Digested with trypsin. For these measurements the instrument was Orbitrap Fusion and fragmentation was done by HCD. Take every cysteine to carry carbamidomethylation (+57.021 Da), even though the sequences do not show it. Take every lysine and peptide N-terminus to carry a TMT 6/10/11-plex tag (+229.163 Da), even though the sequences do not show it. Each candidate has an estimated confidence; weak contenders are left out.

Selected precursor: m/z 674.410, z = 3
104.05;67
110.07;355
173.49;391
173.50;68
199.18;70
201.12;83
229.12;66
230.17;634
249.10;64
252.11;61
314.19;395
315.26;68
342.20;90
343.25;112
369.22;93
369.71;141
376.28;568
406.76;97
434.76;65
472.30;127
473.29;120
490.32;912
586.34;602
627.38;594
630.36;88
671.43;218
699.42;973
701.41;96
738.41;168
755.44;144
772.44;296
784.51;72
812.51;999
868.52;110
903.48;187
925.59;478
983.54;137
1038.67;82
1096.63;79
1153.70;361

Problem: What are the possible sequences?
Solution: {"LENLLLLDLQHNK": "very strong, 99%"}

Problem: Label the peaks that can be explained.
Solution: imm. H = 110.07; internal LD-CO = 201.12; internal LD = 229.12; cleaved tag = 230.17; internal HN = 252.11; y3²⁺ = 314.19; a1 = 315.26; internal LLD = 342.20; b1 = 343.25; y4-NH3²⁺ = 369.71; y1 = 376.28; y5²⁺ = 434.76; b2 = 472.30; y2-NH3 = 473.29; y2 = 490.32; b3 = 586.34; y3 = 627.38; a4 = 671.43; b4 = 699.42; y4-NH3 = 738.41; y4 = 755.44; a5 = 784.51; b5 = 812.51; y5 = 868.52; b6 = 925.59; y6 = 983.54; b7 = 1038.67; y7 = 1096.63; b8 = 1153.70

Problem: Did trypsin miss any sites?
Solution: Count: 0.